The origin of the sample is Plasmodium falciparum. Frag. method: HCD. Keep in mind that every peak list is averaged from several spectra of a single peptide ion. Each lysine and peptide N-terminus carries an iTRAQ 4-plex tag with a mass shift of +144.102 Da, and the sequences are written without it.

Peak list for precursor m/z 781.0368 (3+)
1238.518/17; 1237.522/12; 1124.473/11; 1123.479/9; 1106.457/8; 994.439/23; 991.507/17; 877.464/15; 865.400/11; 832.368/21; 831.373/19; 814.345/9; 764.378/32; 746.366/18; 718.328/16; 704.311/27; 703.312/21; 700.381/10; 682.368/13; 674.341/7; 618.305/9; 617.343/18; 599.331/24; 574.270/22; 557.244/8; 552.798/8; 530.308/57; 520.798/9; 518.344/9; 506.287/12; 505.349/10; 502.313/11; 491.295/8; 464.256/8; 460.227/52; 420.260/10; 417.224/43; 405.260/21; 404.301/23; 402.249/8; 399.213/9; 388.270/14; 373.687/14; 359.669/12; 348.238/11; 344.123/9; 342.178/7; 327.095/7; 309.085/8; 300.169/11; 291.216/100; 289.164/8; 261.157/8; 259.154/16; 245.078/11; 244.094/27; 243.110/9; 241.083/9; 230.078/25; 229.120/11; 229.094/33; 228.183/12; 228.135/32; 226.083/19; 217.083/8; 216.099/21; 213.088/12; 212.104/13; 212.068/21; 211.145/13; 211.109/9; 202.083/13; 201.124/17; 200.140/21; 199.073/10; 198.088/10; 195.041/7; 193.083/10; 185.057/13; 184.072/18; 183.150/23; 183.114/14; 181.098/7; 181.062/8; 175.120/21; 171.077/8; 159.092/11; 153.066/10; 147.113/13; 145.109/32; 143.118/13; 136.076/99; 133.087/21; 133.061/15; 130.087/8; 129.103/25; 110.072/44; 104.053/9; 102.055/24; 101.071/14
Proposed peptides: {"NSAISM(ox)LNLNEYQENGNNR": "99%"}
Modified residues: oxidation on M6; Calculated monoisotopic mass: 2340.0886 Da; Explained intensity: 40%; Cleavages seen: 16 of 18; Order not fixed by the main ion series: S2-A3, G16-N17
Annotated peaks:
| m/z | ion |
|---|---|
| 136.076 | imm. Y |
| 530.308 | b(4) |
| 460.227 | y(4) |
| 417.224 | b(3) |
| 145.109 | cleaved tag |
| 764.378 | b(6) |
| 599.331 | b(5)-H2O |
| 102.055 | imm. E |
| 994.439 | y(8) |
| 574.270 | y(5) |
| 175.120 | y(1) |
| 703.312 | y(6) |
| 831.373 | y(7) |
| 617.343 | b(5) |
| 746.366 | b(6)-H2O |
| 991.507 | b(8) |
| 1238.518 | y(10) 13C |
| 259.154 | b(1) |
| 877.464 | b(7) |
| 101.071 | imm. Q |
| 1237.522 | y(10) |
| 1124.473 | y(9) 13C |
| 502.313 | a(4) |
| 700.381 | b(6)-CH4SO |
| 814.345 | y(7)-NH3 |
| 104.053 | imm. M |
| 1123.479 | y(9) |
| 399.213 | b(3)-H2O |
| 1106.457 | y(9)-NH3 |
| 289.164 | y(2) |
| 557.244 | y(5)-NH3 |
| 342.178 | internal NLN |